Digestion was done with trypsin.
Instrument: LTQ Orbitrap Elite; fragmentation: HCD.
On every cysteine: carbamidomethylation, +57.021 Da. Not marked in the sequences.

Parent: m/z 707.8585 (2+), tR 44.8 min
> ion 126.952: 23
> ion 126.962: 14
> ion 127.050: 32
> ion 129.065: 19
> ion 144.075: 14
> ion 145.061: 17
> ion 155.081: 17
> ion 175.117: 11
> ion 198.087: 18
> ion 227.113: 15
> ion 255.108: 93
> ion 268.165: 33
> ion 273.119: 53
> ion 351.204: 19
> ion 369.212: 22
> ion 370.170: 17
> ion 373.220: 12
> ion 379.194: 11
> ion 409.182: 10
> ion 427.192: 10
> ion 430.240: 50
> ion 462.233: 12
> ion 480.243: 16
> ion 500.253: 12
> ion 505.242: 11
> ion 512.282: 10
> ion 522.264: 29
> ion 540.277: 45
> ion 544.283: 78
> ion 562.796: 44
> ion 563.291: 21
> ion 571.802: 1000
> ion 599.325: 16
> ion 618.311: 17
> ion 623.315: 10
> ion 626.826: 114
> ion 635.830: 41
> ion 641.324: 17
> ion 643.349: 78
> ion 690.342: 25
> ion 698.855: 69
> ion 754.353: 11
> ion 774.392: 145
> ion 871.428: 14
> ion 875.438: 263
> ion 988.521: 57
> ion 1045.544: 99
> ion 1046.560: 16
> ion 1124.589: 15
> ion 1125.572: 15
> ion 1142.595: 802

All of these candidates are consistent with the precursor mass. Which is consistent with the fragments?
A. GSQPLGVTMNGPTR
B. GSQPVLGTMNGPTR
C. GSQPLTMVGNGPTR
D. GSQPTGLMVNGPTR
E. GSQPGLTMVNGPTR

E - GSQPGLTMVNGPTR. Match counts for b and y ions: 14 for A, 12 for B, 12 for C, 15 for D and 19 for E.

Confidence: 0.99
Peak identities: 175.117 y1; 373.220 y3; 430.240 y4; 544.283 y5; 643.349 y6; 774.392 y7; 875.438 y8; 988.521 y9; 1045.544 y10; 1142.595 y11; 571.802 y11++; 635.830 y12++; 145.061 b2; 273.119 b3; 370.170 b4; 427.192 b5; 540.277 b6; 641.324 b7; 871.428 b9; 1124.589 y11-H2O; 1125.572 y11-NH3; 562.796 y11-H2O++; 563.291 y11-NH3++; 626.826 y12-H2O++; 127.050 b2-H2O; 255.108 b3-H2O; 409.182 b5-H2O; 522.264 b6-H2O; 623.315 b7-H2O; 754.353 b8-H2O; 512.282 a6; 698.855 parent-H2O++; 155.081 int. PG; 268.165 int. PGL; 369.212 int. PGLT; 500.253 int. PGLTM; 599.325 int. PGLTMV